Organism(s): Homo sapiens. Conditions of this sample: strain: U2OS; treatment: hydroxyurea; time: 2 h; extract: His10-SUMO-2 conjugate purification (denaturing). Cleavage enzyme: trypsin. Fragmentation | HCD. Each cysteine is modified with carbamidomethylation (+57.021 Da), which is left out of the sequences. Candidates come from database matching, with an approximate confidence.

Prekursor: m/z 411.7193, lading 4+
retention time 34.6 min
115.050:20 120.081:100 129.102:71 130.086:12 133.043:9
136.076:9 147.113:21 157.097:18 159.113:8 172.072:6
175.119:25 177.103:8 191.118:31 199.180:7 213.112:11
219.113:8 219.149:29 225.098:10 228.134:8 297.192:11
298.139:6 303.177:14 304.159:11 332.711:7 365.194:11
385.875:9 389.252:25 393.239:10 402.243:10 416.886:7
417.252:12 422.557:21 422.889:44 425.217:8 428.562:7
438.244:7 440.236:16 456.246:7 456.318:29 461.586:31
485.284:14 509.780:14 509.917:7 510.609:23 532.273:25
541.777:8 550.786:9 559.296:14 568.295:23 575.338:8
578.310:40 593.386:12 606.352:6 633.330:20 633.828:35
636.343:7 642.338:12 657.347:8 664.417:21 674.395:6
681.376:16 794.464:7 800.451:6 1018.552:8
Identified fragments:
| m/z | ion |
|---|---|
| 120.081 | Imm-F |
| 578.310 | y9 2+ |
| 633.828 | y10-NH3 2+ |
| 461.586 | y11 3+ |
| 175.119 | y1 |
| 510.609 | y12 3+ |
| 568.295 | y4 |
| 115.050 | b1 |
| 633.330 | y10-H2O 2+ |
| 440.236 | y3 |
| 681.376 | y5 |
| 509.780 | y8 2+ |
| 303.177 | y2 |
| 642.338 | y10 2+ |
| 365.194 | internal VQH |
| 385.875 | y9 3+ |
| 1018.552 | y8 |
| 794.464 | y6 |
| 428.562 | y10 3+ |
Suggested sequence: (carb)-AFVQHSHLIQHQR (0.99)
Mods: carbamylation on the N-terminus
Formula: C72H110N26O19
Error: +2.5 ppm
Bond coverage: 11 of 12
Taxon: Homo sapiens
Order not shown by the fragments: S6-H7